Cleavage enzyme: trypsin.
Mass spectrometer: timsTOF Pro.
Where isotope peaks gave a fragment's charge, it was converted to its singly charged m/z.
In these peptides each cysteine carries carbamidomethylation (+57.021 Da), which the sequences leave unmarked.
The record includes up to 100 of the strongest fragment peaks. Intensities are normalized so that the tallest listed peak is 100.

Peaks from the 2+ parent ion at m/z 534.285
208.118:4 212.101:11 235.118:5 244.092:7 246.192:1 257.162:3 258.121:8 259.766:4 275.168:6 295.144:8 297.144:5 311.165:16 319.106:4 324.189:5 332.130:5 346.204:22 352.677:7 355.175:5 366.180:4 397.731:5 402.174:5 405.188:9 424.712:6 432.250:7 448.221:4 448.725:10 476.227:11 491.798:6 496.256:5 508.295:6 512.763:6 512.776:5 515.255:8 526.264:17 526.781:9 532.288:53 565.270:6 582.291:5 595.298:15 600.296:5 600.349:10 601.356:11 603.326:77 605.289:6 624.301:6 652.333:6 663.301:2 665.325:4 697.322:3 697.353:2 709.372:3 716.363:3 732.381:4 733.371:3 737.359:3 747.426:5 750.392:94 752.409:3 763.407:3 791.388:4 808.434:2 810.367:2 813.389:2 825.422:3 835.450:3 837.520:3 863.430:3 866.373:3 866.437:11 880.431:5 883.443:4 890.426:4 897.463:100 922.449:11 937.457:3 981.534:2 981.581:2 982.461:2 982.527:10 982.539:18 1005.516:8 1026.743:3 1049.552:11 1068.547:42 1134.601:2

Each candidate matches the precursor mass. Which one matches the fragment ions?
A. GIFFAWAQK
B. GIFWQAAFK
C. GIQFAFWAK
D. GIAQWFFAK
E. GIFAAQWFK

A, sequence GIFFAWAQK. Per candidate, the matched b and y ions number 6 for A, 2 for B, 1 for C, 1 for D and 2 for E.

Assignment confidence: confident
Peak identities: y7 897.463 | y6 750.392 | y5 603.326 | y4 532.288 | y3 346.204 | int FAWA 476.227 | int FF 295.144 | y4-NH3 515.255 | y2 275.168 | y7-NH3 880.431 | int FFA 366.180 | y2-H2O 257.162 | y6-NH3 733.371